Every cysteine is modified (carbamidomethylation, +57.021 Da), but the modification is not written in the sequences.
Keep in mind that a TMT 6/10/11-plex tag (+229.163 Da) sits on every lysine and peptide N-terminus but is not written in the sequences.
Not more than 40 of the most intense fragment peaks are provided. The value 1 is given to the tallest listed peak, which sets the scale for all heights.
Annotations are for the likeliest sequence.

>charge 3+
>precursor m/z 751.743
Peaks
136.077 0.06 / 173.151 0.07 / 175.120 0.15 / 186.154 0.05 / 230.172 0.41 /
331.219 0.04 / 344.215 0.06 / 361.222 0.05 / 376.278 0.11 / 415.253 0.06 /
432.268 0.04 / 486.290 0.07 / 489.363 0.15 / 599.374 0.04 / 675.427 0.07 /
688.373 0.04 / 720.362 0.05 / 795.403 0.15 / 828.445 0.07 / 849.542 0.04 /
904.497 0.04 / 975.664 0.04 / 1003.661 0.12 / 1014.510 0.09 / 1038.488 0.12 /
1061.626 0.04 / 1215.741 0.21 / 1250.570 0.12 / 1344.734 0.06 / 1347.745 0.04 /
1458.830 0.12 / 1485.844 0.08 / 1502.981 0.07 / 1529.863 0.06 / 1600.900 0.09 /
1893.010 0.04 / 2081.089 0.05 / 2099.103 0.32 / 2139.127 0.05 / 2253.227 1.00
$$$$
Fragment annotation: y(1) +R 175.120, y(3) +SV 361.222, y(7) 795.403, y(9) +QD 1038.488, y(11) +PD 1250.570, b(1) +T 331.219, b(2) +T 432.268, b(5) +LTK 1003.661, b(7) +PD 1215.741, b(9) +QD 1458.830, b(10) +A 1529.863, b(11) +A 1600.900, b(13) +YE 1893.010, b(7)-H2O++ 599.374, a(5) 975.664, precursor 2253.227, imm Y 136.077, cleaved tag 230.172
Candidate peptides:
  TTLTKPDQDAAYESVR: 0.99
Backbone bonds with an ion: 9 of 15
Observed mass: 2252.207 Da
Cleavage: one end was not made by the enzyme
Stretches of unproven order: L3-K5, P6-D7, Q8-D9, Y12-E13, S14-V15

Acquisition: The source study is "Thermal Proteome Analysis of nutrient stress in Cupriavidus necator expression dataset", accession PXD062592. Organism of origin: Cupriavidus necator H16. Recorded for this sample: strain: H16; material: cells. enzyme=trypsin. The instrument in this experiment was Q Exactive. Charge deconvolution was applied to those fragments whose charge was readable.